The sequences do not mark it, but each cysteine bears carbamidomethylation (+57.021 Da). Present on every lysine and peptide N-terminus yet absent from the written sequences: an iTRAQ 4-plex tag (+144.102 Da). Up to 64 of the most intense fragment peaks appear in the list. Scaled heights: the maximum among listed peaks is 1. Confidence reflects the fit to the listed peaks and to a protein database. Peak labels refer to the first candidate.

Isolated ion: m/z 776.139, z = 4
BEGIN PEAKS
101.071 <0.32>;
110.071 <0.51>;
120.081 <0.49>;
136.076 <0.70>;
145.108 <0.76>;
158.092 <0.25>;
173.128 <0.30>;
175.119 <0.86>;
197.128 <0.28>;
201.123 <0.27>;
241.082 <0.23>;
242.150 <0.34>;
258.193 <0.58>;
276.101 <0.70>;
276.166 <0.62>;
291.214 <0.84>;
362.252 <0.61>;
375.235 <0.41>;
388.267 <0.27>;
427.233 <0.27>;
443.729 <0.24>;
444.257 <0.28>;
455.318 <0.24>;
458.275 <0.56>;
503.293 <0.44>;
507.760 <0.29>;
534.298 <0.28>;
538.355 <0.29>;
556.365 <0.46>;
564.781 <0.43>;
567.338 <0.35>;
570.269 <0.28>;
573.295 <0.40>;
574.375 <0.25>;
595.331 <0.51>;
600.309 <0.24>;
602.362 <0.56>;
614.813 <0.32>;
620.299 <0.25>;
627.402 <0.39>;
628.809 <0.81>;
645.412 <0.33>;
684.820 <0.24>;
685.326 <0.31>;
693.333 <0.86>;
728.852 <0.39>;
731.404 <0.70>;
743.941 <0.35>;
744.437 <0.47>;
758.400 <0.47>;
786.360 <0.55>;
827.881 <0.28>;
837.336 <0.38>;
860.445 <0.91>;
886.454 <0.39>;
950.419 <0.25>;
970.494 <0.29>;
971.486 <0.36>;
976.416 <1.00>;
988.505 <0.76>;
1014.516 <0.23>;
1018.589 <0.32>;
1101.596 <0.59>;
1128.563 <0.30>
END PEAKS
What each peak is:
m/z 175.119: y1+ +R
m/z 375.235: y3+ +SL
m/z 503.293: y4+ +Q
m/z 602.362: y5+ +V
m/z 731.404: y6+ +E
m/z 860.445: y7+ +E
m/z 988.505: y8+ +Q
m/z 1101.596: y9+ +L
m/z 458.275: b3+ +ELA
m/z 595.331: b4+ +H
m/z 758.400: b5+ +Y
m/z 886.454: b6+ +Q
m/z 443.729: b6++
m/z 1014.516: b7+ +Q
m/z 507.760: b7++
m/z 1128.563: b8+ +N
m/z 564.781: b8++
m/z 628.809: b9++ +Q
m/z 693.333: b10++ +E
m/z 728.852: b11++ +A
m/z 786.360: b12++ +D
m/z 158.092: y1-NH3+
m/z 970.494: y8-H2O+
m/z 971.486: y8-NH3+
m/z 620.299: b9-NH3++
m/z 684.820: b10-NH3++
m/z 827.881: b13-H2O++
m/z 567.338: a4+
m/z 173.128: internal SL-CO
m/z 201.123: internal SL
m/z 242.150: internal LQ
m/z 101.071: immonium Q
m/z 110.071: immonium H
m/z 136.076: immonium Y
m/z 145.108: whole tag
m/z 685.326: b10-NH3++ 13C
Proposed peptide: ELAHYQQNQEADTSLQLQEEVQSLR
Posterior probability: 0.98
Modifications: only the fixed ones
Elemental formula: C128[13C]3H209N38[15N]O48
Calculated mass: 3100.5183 Da
Precursor neutral mass: 3100.527 Da

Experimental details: This sample is of Mus musculus origin. The protease here was trypsin. The instrument was Q Exactive.